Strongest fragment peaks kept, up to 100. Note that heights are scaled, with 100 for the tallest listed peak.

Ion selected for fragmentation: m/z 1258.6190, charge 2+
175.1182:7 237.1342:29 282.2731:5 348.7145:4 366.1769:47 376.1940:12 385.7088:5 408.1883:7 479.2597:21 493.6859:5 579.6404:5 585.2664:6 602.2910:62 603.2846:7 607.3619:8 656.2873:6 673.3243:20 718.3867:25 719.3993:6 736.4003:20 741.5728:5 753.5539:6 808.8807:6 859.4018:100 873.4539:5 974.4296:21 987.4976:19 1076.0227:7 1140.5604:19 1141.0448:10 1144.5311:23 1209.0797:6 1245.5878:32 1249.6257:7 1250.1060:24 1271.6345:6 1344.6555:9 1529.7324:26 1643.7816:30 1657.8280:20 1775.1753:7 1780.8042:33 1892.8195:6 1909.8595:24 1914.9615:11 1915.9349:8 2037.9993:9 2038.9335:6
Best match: VHELKEHNGQVTGIDWAPESNR (99%)
PTMs: none
Elemental formula: C108H166N34O36
Monoisotopic mass: 2515.2204 Da
Precursor error: +1.2 ppm
Cleavages seen: 17 of 21
Protein match: Actin-related protein 2/3 complex subunit 1B (ARPC1B, O15143)
Position in protein: 45-66
Precursor neutral mass: 2515.223 Da
Annotation:
y1 +R	175.12
y3 +SN	376.19
y5 +PE	602.29
y6 +A	673.32
y7 +W	859.40
y8 +D	974.43
y10 +GI	1144.53
y11 +T	1245.59
y12 +V	1344.66
y14 +GQ	1529.73
y15 +N	1643.78
y16 +H	1780.80
y17 +E	1909.86
y18 +K	2038.00
y19 2+ +L	1076.02
y20 2+ +E	1140.56
y21 2+ +H	1209.08
b2 +VH	237.13
b3 +E	366.18
b4 +L	479.26
b5 +K	607.36
b6 +E	736.40
b7 +H	873.45
b8 +N	987.50
b11 +GQV	1271.63
b15	1657.83
b17 +WA	1914.96
y5-NH3	585.27
y6-NH3	656.29
y17-NH3	1892.82
b6-H2O	718.39
precursor-H2O 2+	1249.63
precursor-NH3 2+	1250.11

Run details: The sample under study is from Homo sapiens. Sample details: clinical group: rheumatoid arthritis; material: CD4+ T cells; treatment: tocilizumab; time: 4 months; method: LC-MS/MS Q Exactive. Protein cleavage by trypsin. Fragmented by HCD.